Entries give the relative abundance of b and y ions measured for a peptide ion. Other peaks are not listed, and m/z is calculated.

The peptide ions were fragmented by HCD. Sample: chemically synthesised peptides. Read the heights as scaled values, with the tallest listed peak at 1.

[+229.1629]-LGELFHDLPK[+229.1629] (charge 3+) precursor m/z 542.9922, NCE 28
{237.17, 0.010} "y2(2+)";
{376.28, 0.050} "y1";
{419.75, 0.140} "y5(2+)";
{463.77, 0.170} "b6(2+)";
{473.33, 0.710} "y2";
{493.29, 0.020} "y6(2+)";
{521.28, 1.000} "b7(2+)";
{529.32, 0.050} "b3";
{549.83, 0.020} "y7(2+)";
{577.82, 0.400} "b8(2+)";
{586.41, 0.150} "y3";
{642.40, 0.090} "b4";
{701.44, 0.150} "y4";
{789.47, 0.190} "b5";
{838.50, 0.010} "y5"

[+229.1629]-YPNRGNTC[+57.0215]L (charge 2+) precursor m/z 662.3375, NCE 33
{132.10, 0.020} "y1";
{292.13, 0.240} "y2";
{380.72, 0.150} "b4(2+)";
{393.18, 0.050} "y3";
{393.23, 0.930} "b1";
{409.23, 0.030} "b5(2+)";
{466.25, 0.110} "b6(2+)";
{516.77, 0.090} "b7(2+)";
{596.79, 0.340} "b8(2+)";
{604.33, 0.070} "b3";
{760.43, 0.050} "b4";
{834.39, 0.030} "y7";
{931.44, 1.000} "y8";
{1032.54, 0.020} "b7"

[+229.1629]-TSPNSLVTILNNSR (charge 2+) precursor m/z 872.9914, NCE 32
{175.12, 0.240} "y1";
{262.15, 0.090} "y2";
{331.22, 0.760} "b1";
{376.19, 0.080} "y3";
{418.25, 1.000} "b2";
{490.24, 0.140} "y4";
{515.30, 0.150} "b3";
{603.32, 0.210} "y5";
{629.35, 0.120} "b4";
{664.37, 0.020} "y12(2+)";
{707.89, 0.020} "y13(2+)";
{716.38, 0.230} "b5";
{817.45, 0.290} "y7";
{829.46, 0.290} "b6";
{916.52, 0.180} "y8";
{928.53, 0.260} "b7";
{1029.61, 0.230} "y9";
{1116.64, 0.070} "y10";
{1142.66, 0.110} "b9";
{1230.68, 0.040} "y11";
{1255.75, 0.070} "b10";
{1327.73, 0.420} "y12";
{1369.79, 0.030} "b11";
{1414.76, 0.240} "y13";
{1483.83, 0.020} "b12";
{1570.86, 0.050} "b13"

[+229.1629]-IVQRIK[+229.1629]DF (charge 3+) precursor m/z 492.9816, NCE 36
{166.09, 0.222} "y1";
{281.11, 0.083} "y2";
{343.25, 0.583} "b1";
{363.74, 0.250} "b4(2+)";
{420.29, 0.056} "b5(2+)";
{442.32, 1.000} "b2";
{518.31, 0.111} "y6(2+)";
{567.85, 0.361} "y7(2+)";
{570.38, 0.417} "b3";
{638.37, 0.722} "y3";
{751.46, 0.417} "y4";
{839.57, 0.111} "b5"

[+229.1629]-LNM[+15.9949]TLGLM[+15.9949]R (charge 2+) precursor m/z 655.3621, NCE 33
{175.12, 1.000} "y1";
{343.25, 0.800} "b1";
{457.30, 0.200} "b2";
{605.34, 0.200} "y5"

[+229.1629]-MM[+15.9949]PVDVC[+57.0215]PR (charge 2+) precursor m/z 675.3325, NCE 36
{175.12, 0.067} "y1";
{272.17, 0.100} "y2";
{361.21, 0.267} "b1";
{432.20, 0.033} "y3";
{508.25, 0.067} "b2";
{531.27, 1.000} "y4";
{646.30, 0.067} "y5";
{819.39, 0.200} "b5";
{842.42, 0.367} "y7";
{918.46, 0.067} "b6"

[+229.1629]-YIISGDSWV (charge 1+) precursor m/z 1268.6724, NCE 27
{393.23, 0.290} "b1";
{506.32, 0.560} "b2";
{619.40, 0.720} "b3";
{706.43, 0.350} "b4";
{763.46, 0.060} "b5";
{876.45, 0.030} "y8";
{878.48, 1.000} "b6";
{965.51, 0.470} "b7";
{1151.59, 0.420} "b8"

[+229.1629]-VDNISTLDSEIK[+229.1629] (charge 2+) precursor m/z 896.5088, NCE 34
{329.24, 0.390} "b1";
{376.28, 1.000} "y1";
{444.27, 0.730} "b2";
{489.36, 0.360} "y2";
{558.31, 0.400} "b3";
{618.40, 0.090} "y3";
{671.39, 0.350} "b4";
{705.43, 0.790} "y4";
{758.42, 0.170} "b5";
{820.46, 0.250} "y5";
{859.47, 0.260} "b6";
{933.55, 0.190} "y6";
{972.56, 0.140} "b7";
{1034.59, 0.100} "y7";
{1087.58, 0.610} "b8";
{1121.63, 0.460} "y8";
{1174.62, 0.050} "b9";
{1234.71, 0.080} "y9";
{1303.66, 0.270} "b10";
{1348.75, 0.290} "y10";
{1416.74, 0.150} "b11";
{1463.78, 0.230} "y11"

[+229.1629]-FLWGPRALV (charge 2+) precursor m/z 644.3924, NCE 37
{231.17, 0.214} "y2";
{377.24, 1.000} "b1";
{490.32, 0.821} "b2";
{493.79, 0.696} "b6(2+)";
{529.31, 0.250} "b7(2+)";
{555.36, 0.179} "y5";
{585.85, 0.303} "b8(2+)";
{612.38, 0.518} "y6";
{676.40, 0.714} "b3";
{733.42, 0.768} "b4";
{798.46, 0.571} "y7";
{911.55, 0.661} "y8"

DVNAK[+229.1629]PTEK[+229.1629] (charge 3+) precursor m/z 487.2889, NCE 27
{215.10, 0.190} "b2";
{329.15, 0.070} "b3";
{352.21, 0.390} "y4(2+)";
{376.28, 0.090} "y1";
{379.22, 0.100} "b5(2+)";
{400.18, 0.070} "b4";
{505.32, 0.080} "y2";
{530.84, 0.100} "y5(2+)";
{566.36, 0.080} "y6(2+)";
{606.37, 0.070} "y3";
{623.38, 0.130} "y7(2+)";
{703.42, 1.000} "y4";
{757.44, 0.140} "b5"

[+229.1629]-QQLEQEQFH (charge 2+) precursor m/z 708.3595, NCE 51
{156.08, 1.000} "y1";
{303.15, 0.050} "y2";
{358.23, 0.600} "b1";
{486.29, 0.740} "b2";
{599.37, 0.230} "b3";
{728.41, 0.200} "b4";
{856.47, 0.040} "b5"

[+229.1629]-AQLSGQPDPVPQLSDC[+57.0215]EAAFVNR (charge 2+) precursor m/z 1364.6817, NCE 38
{175.12, 0.170} "y1";
{289.16, 0.070} "y2";
{301.21, 0.420} "b1";
{388.23, 0.060} "y3";
{429.27, 0.960} "b2";
{535.30, 0.100} "y4";
{542.35, 0.500} "b3";
{606.34, 0.100} "y5";
{629.38, 0.410} "b4";
{677.37, 0.250} "y6";
{686.40, 0.370} "b5";
{753.85, 0.020} "y13(2+)";
{806.42, 0.050} "y7";
{814.46, 1.000} "b6";
{911.51, 0.020} "b7";
{966.45, 0.480} "y8";
{1026.54, 0.670} "b8";
{1081.47, 0.050} "y9";
{1123.59, 0.050} "b9";
{1168.51, 0.100} "y10";
{1222.66, 0.150} "b10";
{1281.59, 0.050} "y11";
{1409.65, 0.020} "y12";
{1506.70, 0.220} "y13";
{1702.82, 0.190} "y15"

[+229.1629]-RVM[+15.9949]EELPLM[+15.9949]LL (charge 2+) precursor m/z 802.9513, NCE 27
{245.19, 0.080} "y2";
{386.27, 0.020} "b1";
{392.22, 0.120} "y3";
{445.73, 0.020} "b5(2+)";
{502.28, 0.050} "b6(2+)";
{550.80, 0.050} "b7(2+)";
{602.36, 0.280} "y5";
{607.34, 0.170} "b8(2+)";
{632.38, 0.010} "b3";
{680.86, 1.000} "b9(2+)";
{715.44, 0.050} "y6";
{737.40, 0.770} "b10(2+)";
{761.42, 0.020} "b4";
{890.46, 0.060} "b5";
{1003.54, 0.230} "b6";
{1213.68, 0.060} "b8";
{1360.72, 0.040} "b9"

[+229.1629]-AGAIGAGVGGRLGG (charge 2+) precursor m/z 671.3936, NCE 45
{133.06, 0.040} "y2";
{246.14, 0.120} "y3";
{301.21, 0.470} "b1";
{358.23, 0.680} "b2";
{429.27, 1.000} "b3";
{459.27, 0.080} "y5";
{516.29, 0.130} "y6";
{542.35, 0.400} "b4";
{548.82, 0.080} "b11(2+)";
{599.37, 0.620} "b5";
{615.36, 0.050} "y7";
{670.41, 0.340} "b6";
{672.38, 0.140} "y8";
{727.43, 0.900} "b7";
{743.42, 0.100} "y9";
{800.44, 0.290} "y10";
{826.50, 0.130} "b8";
{883.52, 0.080} "b9";
{913.52, 0.150} "y11";
{940.54, 0.060} "b10";
{984.56, 0.080} "y12";
{1041.58, 0.190} "y13"